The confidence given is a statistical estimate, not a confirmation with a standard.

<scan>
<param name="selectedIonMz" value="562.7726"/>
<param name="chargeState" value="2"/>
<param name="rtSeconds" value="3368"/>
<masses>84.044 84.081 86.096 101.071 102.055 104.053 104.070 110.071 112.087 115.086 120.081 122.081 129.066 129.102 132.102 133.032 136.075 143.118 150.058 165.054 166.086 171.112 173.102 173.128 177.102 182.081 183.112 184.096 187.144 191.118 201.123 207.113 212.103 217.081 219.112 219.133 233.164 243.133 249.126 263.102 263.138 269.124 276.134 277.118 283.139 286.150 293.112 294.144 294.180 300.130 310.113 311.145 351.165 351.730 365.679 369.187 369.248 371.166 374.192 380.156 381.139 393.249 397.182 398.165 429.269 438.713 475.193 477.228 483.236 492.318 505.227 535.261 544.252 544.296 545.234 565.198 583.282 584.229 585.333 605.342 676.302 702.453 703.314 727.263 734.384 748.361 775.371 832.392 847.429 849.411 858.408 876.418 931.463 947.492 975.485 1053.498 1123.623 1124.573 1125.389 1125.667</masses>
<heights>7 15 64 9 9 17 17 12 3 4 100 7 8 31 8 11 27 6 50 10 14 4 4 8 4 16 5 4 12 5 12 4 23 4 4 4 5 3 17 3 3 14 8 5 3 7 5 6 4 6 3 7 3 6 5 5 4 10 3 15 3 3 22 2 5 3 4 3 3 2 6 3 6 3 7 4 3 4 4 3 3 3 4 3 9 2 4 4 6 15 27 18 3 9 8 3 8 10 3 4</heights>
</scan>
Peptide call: AGFDERVTVM - 0.99
Modified residues: none | Monoisotopic mass: 1123.5332 Da | Explained intensity: 36% | Protein match: DNA-dependent protein kinase catalytic subunit (PRKDC, P78527) | Neutral mass: 1123.531 Da | Order not fixed by the main ion series: none
Peak labels: immonium E-H2O at 84.044, a2 at 101.071, immonium E at 102.055, immonium M at 104.053, immonium R-NH3 at 112.087, immonium F at 120.081, b2 at 129.066, y1 at 150.058, y2 at 249.126, b3 at 276.134, b8^2+ at 438.713, y5 at 605.342, b6 at 676.302, y6 at 734.384, b7 at 775.371, y7-NH3 at 832.392, y7 at 849.411, b8-H2O at 858.408, b8 at 876.418, a9 at 947.492, b9 at 975.485, y9 at 1053.498

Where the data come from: Organisms in this study: Homo sapiens and Human immunodeficiency virus 1. The sample: strain: CD4.221-C*12:02; material: B lymphoblastoid cells; treatment: HIV-1 NL4-3 infection; genotype: virus wild type; time: 3 days post infection; extract: HLA class I peptides (W6/32 immunoprecipitation); fraction: odd fraction pool. These peptides were analyzed without prior protease digestion. The instrument was Q Exactive HF.